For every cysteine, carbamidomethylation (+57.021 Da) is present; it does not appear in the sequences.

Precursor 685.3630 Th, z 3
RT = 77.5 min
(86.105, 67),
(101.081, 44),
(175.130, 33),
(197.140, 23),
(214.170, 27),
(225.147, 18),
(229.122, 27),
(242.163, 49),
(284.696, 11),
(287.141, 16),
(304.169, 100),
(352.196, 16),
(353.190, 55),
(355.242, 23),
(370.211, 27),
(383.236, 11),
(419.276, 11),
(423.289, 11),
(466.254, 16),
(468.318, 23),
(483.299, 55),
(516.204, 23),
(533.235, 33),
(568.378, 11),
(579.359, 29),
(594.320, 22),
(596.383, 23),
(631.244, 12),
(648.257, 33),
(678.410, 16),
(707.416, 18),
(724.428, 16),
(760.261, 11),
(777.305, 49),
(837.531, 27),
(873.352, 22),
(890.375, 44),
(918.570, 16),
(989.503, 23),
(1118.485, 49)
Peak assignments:
mz,ion
304.169,y2
533.235,y4
648.257,y5
777.305,y6
890.375,y7
1118.485,y9
370.211,b3
483.299,b4
596.383,b5
724.428,b6
837.531,b7
287.141,y2-NH3
516.204,y4-NH3
631.244,y5-NH3
760.261,y6-NH3
873.352,y7-NH3
352.196,b3-H2O
353.190,b3-NH3
466.254,b4-NH3
579.359,b5-NH3
707.416,b6-NH3
918.570,b8-H2O
568.378,a5
229.122,int VE
355.242,int LQL
468.318,int LQLI
Peptide: QLQLIQLVEVLEDNDER, 0.99
Mods: none
Theoretical neutral mass: 2053.0691 Da
Mass error: -1.0 ppm
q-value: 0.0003
Protein: Transcription termination/antitermination protein NusA (nusA, A0ABD7CDZ3)
Taxon: Helicobacter pylori
Order not fixed by the main ion series: Q1-Q3, E9-V10, N14-D15, E16-R17

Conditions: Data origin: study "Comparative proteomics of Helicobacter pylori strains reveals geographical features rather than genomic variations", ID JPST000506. Recorded for this sample: organism: Helicobacter pylori. Digestion enzyme: trypsin.